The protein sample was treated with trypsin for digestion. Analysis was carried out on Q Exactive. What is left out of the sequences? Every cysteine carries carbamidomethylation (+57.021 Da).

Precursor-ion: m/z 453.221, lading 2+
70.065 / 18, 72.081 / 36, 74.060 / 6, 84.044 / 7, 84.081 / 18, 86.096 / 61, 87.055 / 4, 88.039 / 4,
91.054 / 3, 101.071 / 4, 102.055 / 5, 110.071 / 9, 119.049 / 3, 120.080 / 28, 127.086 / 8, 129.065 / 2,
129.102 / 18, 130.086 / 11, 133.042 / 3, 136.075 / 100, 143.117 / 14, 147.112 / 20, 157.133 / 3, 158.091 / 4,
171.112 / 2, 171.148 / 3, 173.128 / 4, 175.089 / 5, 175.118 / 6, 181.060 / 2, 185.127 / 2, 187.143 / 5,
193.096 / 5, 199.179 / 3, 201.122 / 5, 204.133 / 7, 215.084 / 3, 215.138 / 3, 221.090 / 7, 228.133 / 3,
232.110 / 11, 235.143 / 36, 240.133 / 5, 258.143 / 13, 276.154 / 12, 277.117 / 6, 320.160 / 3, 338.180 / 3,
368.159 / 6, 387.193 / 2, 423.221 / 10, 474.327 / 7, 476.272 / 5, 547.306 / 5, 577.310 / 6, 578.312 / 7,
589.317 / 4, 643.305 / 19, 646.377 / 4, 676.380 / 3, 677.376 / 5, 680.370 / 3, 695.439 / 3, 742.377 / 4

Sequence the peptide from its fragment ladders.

The precursor at m/z 453.221, charge 2+, has a neutral mass of 904.427 Da.

y-ion ladder, read starting at the C-terminus, from H2O plus a proton (19.018):
y1 147.112: +128.094 = K
y2 276.154: +129.042 = E
y3 423.221: +147.067 = F
y5 643.305: +220.084 = a gap that may be G + Y (this step gives no order)
y6 742.377: +99.072 = V
Going from the last y ion to the whole peptide (MH+): 163.06 = Y

That gives YV{220.084}FEK; these steps do not settle the rest.

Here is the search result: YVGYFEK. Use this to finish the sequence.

220.084 = GY (calculated 220.085)
Total: 904.433 Da calculated, 904.427 Da from the precursor.

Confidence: probable
Fragment matches: immonium V (72.081), immonium E-H2O (84.044), immonium K-NH3 (84.081), immonium E (102.055), immonium F (120.080), y1-H2O (129.102), y1-NH3 (130.086), immonium Y (136.075), y1 (147.112), internal GY-CO (193.096), internal GY (221.090), a2 (235.143), y2-H2O (258.143), y2 (276.154), internal FE (277.117), b3 (320.160), internal GYF (368.159), y3 (423.221), y5 (643.305), y6 (742.377)